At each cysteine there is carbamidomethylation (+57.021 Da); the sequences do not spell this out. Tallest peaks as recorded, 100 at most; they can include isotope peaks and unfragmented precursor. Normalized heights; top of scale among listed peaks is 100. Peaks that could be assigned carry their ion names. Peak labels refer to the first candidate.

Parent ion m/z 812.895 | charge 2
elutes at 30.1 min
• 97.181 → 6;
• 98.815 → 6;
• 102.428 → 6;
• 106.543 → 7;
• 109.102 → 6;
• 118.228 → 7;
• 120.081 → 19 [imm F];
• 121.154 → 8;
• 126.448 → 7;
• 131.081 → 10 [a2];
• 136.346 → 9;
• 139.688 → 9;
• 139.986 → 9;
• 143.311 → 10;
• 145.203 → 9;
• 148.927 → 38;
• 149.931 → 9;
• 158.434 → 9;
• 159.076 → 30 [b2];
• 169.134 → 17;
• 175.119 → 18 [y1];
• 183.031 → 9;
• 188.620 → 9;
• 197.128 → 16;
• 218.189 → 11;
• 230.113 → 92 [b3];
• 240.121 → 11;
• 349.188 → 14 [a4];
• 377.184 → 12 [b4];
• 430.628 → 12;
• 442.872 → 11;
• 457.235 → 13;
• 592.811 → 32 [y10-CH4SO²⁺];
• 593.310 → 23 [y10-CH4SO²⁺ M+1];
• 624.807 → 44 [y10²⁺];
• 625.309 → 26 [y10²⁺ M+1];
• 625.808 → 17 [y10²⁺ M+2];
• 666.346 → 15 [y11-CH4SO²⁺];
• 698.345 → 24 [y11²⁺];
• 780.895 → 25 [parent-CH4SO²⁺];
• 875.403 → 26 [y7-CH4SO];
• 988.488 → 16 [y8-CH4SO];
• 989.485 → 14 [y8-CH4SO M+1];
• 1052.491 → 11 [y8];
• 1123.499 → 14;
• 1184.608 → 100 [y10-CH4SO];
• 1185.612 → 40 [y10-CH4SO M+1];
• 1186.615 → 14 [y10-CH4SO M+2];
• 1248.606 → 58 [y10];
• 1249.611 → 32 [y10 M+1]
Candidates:
- SAAFPVIKDCM[Oxidation]VDR	probable, 90%
Molecular formula: C69H113N19O22S2
Calculated monoisotopic mass: 1623.7749 Da
Explained intensity: 72%
Cleavages seen: 5 of 13
Measured neutral mass: 1623.775 Da

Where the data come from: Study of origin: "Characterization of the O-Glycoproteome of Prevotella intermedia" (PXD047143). Sample: Prevotella intermedia ATCC 25611 = DSM 20706. Conditions of this sample: strain: ATCC 25611. The proteins underwent trypsin digestion. The instrument was Orbitrap Fusion Lumos.